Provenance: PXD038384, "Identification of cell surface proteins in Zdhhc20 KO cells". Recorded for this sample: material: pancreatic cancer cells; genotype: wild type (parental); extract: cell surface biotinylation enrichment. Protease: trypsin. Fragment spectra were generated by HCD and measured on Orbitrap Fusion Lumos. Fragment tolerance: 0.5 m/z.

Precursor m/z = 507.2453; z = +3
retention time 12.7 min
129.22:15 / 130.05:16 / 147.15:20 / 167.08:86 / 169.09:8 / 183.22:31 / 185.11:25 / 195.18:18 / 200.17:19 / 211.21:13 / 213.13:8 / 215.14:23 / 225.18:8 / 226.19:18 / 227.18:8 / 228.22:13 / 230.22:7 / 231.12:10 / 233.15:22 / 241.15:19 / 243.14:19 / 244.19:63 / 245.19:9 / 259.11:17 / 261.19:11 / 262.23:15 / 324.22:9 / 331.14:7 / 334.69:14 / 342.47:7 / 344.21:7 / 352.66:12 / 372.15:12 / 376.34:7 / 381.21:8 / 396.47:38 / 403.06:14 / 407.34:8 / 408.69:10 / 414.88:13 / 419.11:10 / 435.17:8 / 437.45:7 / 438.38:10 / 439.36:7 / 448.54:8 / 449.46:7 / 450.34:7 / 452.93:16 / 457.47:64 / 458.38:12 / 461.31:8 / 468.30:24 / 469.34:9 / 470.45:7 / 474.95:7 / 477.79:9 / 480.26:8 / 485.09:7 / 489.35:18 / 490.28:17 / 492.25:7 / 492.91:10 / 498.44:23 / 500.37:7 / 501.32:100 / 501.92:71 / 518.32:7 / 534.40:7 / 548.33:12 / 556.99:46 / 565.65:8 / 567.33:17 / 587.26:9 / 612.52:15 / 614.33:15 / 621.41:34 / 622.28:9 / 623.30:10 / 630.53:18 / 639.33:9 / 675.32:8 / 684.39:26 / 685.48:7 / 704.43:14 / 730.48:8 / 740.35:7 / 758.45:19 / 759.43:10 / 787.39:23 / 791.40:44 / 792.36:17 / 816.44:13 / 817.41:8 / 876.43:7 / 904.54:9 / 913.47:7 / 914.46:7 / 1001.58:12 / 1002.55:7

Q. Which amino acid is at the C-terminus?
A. K, lysine.

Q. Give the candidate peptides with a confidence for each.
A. {"EMEEPISHVSHPK": 0.99}

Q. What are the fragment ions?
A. y2 at 244.19, y10-18^2 at 556.99, y7 at 791.40, y7^2 at 396.47, y11-18^2 at 621.41, y4 at 468.30, a2 at 233.15, y1 at 147.15, b2-18 at 243.14, y11^2 at 630.53, y2-18 at 226.19, y5 at 567.33, y7 iso1 at 792.36, y8^2 at 452.93, y1-18 at 129.22, y6 at 704.43, b7 at 816.44, y6^2 at 352.66, y9 at 1001.58, b2 at 261.19, b7^2 at 408.69, y8 at 904.54, y4 iso1 at 469.34, y3 at 381.21, b7 iso1 at 817.41, y9 iso1 at 1002.55, y4-18 at 450.34